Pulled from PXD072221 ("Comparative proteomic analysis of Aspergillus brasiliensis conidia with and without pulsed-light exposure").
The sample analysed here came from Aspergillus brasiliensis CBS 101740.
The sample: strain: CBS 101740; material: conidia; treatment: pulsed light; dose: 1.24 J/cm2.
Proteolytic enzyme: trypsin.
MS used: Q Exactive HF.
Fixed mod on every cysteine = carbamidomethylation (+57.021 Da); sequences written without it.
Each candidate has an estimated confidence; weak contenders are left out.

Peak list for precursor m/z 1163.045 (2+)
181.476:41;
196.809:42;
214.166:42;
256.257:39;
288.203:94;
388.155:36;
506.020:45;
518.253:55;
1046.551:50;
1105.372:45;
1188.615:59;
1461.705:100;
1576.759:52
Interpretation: LTANDYADGSEAASSQLLDDLR, probability 90%
Modifications: none; Bonds covered: 6 of 21; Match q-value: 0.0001; From protein: 2-methylcitrate dehydratase (ASPBRDRAFT_46365, A0A1L9UBK0); Position in protein: 427-448
Fragment matches:
181.476:41 <unassigned>;
196.809:42 <unassigned>;
214.166:42 <unassigned>;
256.257:39 <unassigned>;
288.203:94 <y2>;
388.155:36 <unassigned>;
506.020:45 <unassigned>;
518.253:55 <y4>;
1046.551:50 <y9>;
1105.372:45 <unassigned>;
1188.615:59 <y11>;
1461.705:100 <y14>;
1576.759:52 <y15>